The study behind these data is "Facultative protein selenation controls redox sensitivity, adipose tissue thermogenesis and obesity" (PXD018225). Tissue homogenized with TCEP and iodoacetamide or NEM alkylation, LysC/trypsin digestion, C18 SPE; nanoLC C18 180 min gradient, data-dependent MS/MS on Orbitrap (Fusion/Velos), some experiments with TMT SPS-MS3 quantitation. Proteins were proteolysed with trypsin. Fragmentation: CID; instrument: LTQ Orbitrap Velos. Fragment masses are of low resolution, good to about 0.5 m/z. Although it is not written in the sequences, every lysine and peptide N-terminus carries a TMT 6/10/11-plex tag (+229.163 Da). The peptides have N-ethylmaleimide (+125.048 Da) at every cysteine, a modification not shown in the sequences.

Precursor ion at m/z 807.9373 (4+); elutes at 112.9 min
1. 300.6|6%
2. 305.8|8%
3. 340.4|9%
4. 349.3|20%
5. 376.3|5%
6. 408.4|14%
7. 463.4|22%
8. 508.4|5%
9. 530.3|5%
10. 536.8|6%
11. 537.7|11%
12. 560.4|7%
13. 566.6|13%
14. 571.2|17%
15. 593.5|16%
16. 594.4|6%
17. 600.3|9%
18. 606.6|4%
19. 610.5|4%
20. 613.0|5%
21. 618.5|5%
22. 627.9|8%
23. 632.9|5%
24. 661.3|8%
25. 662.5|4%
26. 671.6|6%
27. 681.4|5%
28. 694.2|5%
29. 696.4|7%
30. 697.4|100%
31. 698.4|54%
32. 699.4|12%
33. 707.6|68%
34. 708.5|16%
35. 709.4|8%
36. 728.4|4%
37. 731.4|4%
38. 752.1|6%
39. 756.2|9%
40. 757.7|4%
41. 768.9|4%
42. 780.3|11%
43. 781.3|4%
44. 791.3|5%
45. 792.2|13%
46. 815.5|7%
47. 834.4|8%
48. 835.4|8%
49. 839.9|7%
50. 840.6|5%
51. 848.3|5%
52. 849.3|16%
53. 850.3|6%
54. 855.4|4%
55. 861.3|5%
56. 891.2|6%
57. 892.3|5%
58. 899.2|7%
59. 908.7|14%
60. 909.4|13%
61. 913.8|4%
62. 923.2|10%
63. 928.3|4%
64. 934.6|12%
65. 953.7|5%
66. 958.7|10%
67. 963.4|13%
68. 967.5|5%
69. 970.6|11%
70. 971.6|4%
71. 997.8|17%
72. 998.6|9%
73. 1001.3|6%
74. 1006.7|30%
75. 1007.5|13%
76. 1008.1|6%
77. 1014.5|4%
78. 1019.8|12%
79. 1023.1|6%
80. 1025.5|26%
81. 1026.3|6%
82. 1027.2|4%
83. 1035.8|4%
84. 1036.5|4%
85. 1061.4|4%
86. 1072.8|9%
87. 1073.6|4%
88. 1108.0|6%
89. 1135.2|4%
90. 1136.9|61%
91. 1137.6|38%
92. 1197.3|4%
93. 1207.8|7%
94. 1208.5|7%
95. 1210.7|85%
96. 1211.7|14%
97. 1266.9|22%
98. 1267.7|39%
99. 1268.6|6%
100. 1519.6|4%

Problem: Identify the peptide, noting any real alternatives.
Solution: KLDSLGLCPVSCSMEFIPHSK
P(correct): 99%

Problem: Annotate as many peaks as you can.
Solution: 697.4 is y4, 707.6 is b8^2, 1136.9 is b15^2, 698.4 is y4 iso1, 1006.7 is b13^2, 1266.9 is b17^2, 463.4 is y2, 349.3 is y4^2, 997.8 is b13-18^2 or b5-18, 849.3 is b11^2, 593.5 is b7^2, 908.7 is y13^2, 408.4 is b3^2, 963.4 is b12^2, 756.2 is b9^2, 1072.8 is b6, 600.3 is y3, 815.5 is b3, 1207.8 is y18^2, 376.3 is y1, 1073.6 is b6 iso1

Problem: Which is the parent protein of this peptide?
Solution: Translational activator of cytochrome c oxidase 1 (Taco1, Q8K0Z7), residues 242 to 262.

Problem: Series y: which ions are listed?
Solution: y1, y2, y3, y4, y13 and y18.

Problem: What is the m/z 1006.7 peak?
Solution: mz=1006.7; ion=b13^2; description=the first 13 residues (KLDSLGLCPVSCS), charge 2+